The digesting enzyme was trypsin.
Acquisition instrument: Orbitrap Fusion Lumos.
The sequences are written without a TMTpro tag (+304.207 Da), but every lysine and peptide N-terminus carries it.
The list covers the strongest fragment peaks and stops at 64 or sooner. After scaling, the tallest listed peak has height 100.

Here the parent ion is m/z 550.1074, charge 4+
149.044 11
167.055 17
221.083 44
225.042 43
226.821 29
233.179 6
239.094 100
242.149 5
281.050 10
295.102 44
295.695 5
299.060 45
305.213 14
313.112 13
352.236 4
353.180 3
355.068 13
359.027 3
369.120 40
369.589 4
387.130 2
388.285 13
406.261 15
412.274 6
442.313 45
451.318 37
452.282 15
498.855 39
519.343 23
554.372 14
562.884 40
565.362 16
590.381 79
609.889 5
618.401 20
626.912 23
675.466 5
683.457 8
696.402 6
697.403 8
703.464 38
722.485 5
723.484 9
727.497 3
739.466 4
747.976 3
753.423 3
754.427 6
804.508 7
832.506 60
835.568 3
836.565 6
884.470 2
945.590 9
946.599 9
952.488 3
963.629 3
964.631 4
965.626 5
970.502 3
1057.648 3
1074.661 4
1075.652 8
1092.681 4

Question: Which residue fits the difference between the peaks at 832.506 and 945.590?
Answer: The gap comes to 113.084. The residue that fits is leucine or isoleucine (L/I), residue mass 113.084.

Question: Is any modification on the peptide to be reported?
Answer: No, none.

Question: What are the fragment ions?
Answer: y1 +K at 451.318, y2 2+ +K at 442.313, y3 2+ +L at 498.855, y4 2+ +Q at 562.884, y5 2+ +Q at 626.912, y6 2+ +L at 683.457, y7 2+ +E at 747.976, b1 +T at 406.261, b2 +I at 519.343, b3 +A at 590.381, b4 +L at 703.464, b5 +E at 832.506, b6 +L at 945.590, y4-NH3 2+ at 554.372, y5-NH3 2+ at 618.401, y7-NH3 2+ at 739.466, a4 at 675.466, a5 at 804.508, int(LQ) at 242.149, cleaved tag at 305.213, b6 13C at 946.599

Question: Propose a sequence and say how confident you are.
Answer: {"TIALELQQLKK": "high"}

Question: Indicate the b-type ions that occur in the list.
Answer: b1, b2, b3, b4, b5 and b6.

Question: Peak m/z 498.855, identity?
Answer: Assignment for m/z 498.855: y3 2+, i.e. the last 3 residues (LKK), charge 2+.